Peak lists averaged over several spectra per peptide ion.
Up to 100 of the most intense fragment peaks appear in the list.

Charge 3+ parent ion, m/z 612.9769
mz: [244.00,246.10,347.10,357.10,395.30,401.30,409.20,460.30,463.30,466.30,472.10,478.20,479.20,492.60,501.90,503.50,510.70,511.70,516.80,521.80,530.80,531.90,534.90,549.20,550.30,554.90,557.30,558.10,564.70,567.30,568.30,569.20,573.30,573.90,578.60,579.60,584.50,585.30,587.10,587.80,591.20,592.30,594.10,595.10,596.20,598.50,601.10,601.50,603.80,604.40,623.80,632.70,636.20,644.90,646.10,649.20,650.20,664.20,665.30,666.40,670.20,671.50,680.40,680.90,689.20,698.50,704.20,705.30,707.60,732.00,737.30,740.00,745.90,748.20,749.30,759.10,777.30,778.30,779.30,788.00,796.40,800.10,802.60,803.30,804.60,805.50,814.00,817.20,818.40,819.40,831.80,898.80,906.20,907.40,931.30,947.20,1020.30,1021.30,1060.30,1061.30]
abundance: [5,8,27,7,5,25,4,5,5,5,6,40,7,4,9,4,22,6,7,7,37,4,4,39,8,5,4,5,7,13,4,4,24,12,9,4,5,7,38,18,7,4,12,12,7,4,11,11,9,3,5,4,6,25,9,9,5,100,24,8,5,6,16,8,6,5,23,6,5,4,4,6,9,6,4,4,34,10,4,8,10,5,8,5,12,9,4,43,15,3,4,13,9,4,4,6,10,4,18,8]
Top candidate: FDKEALINELDAMTAR (prob. 0.99)
Modifications: none | Molecular formula: C79H129N21O27S | Calculated monoisotopic mass: 1835.9087 Da | Share of listed intensity explained: 56% | Bonds covered: 11 of 15 | From protein: Putative dehydratase subunit YjiM (yjiM, P39384) | Taxon: Escherichia coli | Residues whose order the peaks leave open: F1-A5
Labelled peaks:
ion	m/z
y2+	246.10
y3+	347.10
y4+	478.20
y4+ iso1	479.20
y9++	510.70
b9++	530.80
y5+	549.20
y5+ iso1	550.30
y10++	567.30
b10++	587.10
b5+	591.20
b5+ iso1	592.30
y11++	623.80
b11++	644.90
y6+	664.20
y6+ iso1	665.30
b12++	680.40
b6+	704.20
b6+ iso1	705.30
b13++	745.90
y7+	777.30
y7+ iso1	778.30
b14++	796.40
b7+	817.20
b15++	831.80
y8+	906.20
b8+	931.30
y9+	1020.30
y9+ iso1	1021.30
b9+	1060.30
b9+ iso1	1061.30

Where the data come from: Sample source (organism): Escherichia coli. The data were collected using CID fragmentation. Fragment masses are of low resolution, good to about 0.5 m/z.